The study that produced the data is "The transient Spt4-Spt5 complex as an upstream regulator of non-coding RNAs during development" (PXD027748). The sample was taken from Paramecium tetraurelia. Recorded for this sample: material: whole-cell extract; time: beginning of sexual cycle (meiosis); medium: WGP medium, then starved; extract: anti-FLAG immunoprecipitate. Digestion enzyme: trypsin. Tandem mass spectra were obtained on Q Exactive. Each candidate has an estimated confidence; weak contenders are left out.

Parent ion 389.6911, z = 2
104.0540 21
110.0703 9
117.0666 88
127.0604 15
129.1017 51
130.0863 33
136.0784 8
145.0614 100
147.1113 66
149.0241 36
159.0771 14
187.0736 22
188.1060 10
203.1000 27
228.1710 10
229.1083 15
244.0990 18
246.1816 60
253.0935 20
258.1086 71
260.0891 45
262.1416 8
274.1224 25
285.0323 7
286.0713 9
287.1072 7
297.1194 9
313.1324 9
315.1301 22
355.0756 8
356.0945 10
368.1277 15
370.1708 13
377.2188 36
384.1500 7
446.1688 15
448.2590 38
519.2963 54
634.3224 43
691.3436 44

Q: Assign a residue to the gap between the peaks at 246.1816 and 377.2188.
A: A difference of 131.0372 is observed; it matches methionine (M), residue mass 131.0405.

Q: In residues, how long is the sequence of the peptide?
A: Residue count: 8.

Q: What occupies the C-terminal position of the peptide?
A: K, that is, lysine.

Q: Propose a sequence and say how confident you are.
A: SGDAAMVK
Chance of being right: 99%

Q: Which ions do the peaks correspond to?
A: y1 (147.1113), y2 (246.1816), y3 (377.2188), y4 (448.2590), y5 (519.2963), y6 (634.3224), y7 (691.3436), b2 (145.0614), b3 (260.0891), y1-H2O (129.1017), y1-NH3 (130.0863), y2-H2O (228.1710), b5-H2O (384.1500), a2 (117.0666), DAA internal (258.1086), AAM internal (274.1224), GDAA internal (315.1301), Imm-M (104.0540)

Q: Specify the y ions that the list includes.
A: y1, y2, y3, y4, y5, y6 and y7.

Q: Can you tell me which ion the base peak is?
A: At m/z 145.0614: b2, corresponding to the first 2 residues (SG), charge 1+.

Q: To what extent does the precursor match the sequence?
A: Error in ppm: -1.9 (calculated m/z 389.6918).

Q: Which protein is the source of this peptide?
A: Elongation factor 1-alpha (EF-1a, Q9U9C6), residues 384 to 391 (not unique: other genes encoding it, 2).